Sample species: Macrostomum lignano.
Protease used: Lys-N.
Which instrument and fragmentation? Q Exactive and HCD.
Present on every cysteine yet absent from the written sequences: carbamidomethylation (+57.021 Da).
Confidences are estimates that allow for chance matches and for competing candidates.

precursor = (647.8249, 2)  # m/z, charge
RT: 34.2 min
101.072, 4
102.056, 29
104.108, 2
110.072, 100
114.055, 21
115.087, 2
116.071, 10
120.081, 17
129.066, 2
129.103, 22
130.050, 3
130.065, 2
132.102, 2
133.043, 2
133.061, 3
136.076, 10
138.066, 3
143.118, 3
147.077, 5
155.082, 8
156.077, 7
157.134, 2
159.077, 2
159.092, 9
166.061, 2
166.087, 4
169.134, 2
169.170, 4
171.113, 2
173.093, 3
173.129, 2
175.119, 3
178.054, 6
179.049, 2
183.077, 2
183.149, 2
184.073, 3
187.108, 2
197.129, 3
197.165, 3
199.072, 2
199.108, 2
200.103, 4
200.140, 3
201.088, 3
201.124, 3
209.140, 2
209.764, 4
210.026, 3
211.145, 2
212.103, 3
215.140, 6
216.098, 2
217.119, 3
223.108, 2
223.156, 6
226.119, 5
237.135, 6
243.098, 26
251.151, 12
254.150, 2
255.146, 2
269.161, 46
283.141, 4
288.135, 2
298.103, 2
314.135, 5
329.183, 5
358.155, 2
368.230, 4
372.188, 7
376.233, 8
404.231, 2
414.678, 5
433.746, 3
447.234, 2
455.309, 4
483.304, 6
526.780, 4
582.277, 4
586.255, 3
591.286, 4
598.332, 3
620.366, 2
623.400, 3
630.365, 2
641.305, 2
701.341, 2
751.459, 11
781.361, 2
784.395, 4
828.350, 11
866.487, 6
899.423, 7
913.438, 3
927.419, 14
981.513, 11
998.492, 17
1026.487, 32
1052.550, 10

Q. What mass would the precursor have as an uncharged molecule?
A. Using (m/z − 1.00728) × 2, the mass is 1293.635 Da.

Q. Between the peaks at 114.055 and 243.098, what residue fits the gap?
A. The spacing of 129.043 matches glutamate (E), whose residue mass is 129.043.

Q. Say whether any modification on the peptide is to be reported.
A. Yes. Reportable: acetylation on the N-terminus.

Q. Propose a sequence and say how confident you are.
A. (+42.01)-AEADDQRVVHL (99%)

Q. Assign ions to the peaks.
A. Q immonium 101.07, E immonium 102.06, H immonium 110.07, b1 114.06, y1 132.10, internal-EA-CO 173.09, internal-EA-H2O 183.08, internal-EA 201.09, internal-VH-CO 209.14, internal-VH 237.14, b2 243.10, y2-H2O 251.15, y2 269.16, b3 314.14, y3 368.23, y6++ 376.23, b7++ 414.68, y7++ 433.75, internal-QRVV 483.30, y9++ 526.78, b10++ 582.28, y5 623.40, y6 751.46, b7 828.35, y7 866.49, a8 899.42, b8 927.42, y8 981.51, a9 998.49, b9 1026.49, y9 1052.55

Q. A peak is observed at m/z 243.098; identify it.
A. The peak at m/z 243.098 belongs to b2, i.e. the first 2 residues (AE), charge 1+.